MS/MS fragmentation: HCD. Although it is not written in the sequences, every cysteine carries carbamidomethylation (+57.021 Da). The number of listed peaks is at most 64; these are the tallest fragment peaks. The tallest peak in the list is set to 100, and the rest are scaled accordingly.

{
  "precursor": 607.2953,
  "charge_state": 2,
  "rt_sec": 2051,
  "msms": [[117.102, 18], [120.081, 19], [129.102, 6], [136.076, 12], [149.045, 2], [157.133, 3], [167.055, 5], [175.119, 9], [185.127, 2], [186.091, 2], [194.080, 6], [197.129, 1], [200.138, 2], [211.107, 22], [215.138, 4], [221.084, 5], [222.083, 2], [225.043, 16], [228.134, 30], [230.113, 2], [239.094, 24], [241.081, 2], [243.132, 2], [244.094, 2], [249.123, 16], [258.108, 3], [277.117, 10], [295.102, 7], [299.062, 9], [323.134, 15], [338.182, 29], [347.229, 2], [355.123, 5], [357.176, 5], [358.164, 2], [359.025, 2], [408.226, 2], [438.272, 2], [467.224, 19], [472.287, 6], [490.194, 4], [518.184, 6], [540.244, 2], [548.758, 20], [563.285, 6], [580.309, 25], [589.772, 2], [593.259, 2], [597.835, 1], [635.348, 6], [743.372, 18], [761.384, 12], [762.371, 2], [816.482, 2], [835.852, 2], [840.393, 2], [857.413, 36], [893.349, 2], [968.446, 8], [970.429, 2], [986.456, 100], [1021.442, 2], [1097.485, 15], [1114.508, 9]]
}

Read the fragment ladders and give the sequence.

Precursor record: m/z 607.2953 | charge 2+ | neutral mass 1212.576 Da.

y series, reading in from the C-terminus, initial value water plus a proton (19.018):
y1 175.119: +156.101 = R
y2 338.182: +163.063 = Y
y3 467.224: +129.042 = E
y4 580.309: +113.085 = L/I
y5 743.372: +163.063 = Y
y6 857.413: +114.041 = N
y7 986.456: +129.043 = E
y8 1114.508: +128.052 = Q
Interval from the last y ion to the full peptide (MH+): 99.08 = V

b series, read from the N-terminus, starting from a proton (1.007):
b2 228.134: +227.127 = maybe A + R, or L/I + N, or Q + V; order not shown
b3 357.176: +129.042 = E

matched_peptide = VQENYLEYR; calculated_mass = 1212.578 Da. Telling L from I takes more than these masses.

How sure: 99%
Fragment assignments:
136.08,Y immonium
175.12,y1
200.14,a2
211.11,b2-NH3
215.14,int. LE-CO
228.13,b2
230.11,int. QE-CO
243.13,int. LE
244.09,int. EN
258.11,int. QE
338.18,y2
357.18,b3
467.22,y3
548.76,y8-H2O++
563.29,y4-NH3
580.31,y4
743.37,y5
840.39,y6-NH3
857.41,y6
968.45,y7-H2O
986.46,y7
1097.49,y8-NH3
1114.51,y8